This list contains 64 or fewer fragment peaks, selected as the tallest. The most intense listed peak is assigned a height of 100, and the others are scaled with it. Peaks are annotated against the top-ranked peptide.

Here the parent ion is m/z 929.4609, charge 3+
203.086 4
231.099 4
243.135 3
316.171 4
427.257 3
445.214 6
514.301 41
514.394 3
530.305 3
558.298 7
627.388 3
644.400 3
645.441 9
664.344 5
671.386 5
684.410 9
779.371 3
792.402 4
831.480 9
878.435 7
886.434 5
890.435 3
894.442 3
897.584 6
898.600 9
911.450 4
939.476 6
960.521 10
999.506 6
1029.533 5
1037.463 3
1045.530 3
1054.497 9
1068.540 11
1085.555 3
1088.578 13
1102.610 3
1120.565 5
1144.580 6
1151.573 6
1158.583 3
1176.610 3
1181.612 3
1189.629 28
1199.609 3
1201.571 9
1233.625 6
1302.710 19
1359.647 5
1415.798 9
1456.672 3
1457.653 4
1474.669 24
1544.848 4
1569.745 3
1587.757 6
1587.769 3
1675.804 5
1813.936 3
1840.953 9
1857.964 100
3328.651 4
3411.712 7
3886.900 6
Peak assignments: 231.099 is b2 | 664.344 is y5 | 792.402 is y6 | 886.434 is b8 | 894.442 is y15++ | 939.476 is y7 | 999.506 is b9 | 1037.463 is y8-NH3 | 1054.497 is y8 | 1068.540 is b10-H2O | 1181.612 is b11-H2O | 1201.571 is y9 | 1359.647 is y11 | 1456.672 is y12-H2O | 1457.653 is y12-NH3 | 1474.669 is y12 | 1569.745 is y13-H2O | 1587.757 is y13
Rank 1: TEIQQQSALSLLN(deam)GTFDFQNDFLR 90%
Modifications: deamidation on N13
Monoisotopic mass: 2785.3559 Da
Bonds covered: 11 of 23
Source protein: Signal recognition particle receptor subunit alpha (SRPRA, P08240)
Location: 96-119
Protein's organism: Homo sapiens
Order not shown by the fragments: T1-E2, I3-A8, S10-L11, G14-T15, N20-R24

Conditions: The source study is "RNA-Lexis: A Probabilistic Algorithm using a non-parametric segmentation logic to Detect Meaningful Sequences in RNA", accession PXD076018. Species: Homo sapiens. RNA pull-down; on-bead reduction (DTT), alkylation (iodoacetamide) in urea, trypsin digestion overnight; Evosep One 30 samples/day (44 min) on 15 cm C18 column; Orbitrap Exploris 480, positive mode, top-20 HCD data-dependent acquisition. Protein digestion was performed with trypsin. MS/MS acquired on Orbitrap Exploris 480. The peak lists were processed by MaxQuant, which moves fragments of known charge to their 1+ m/z.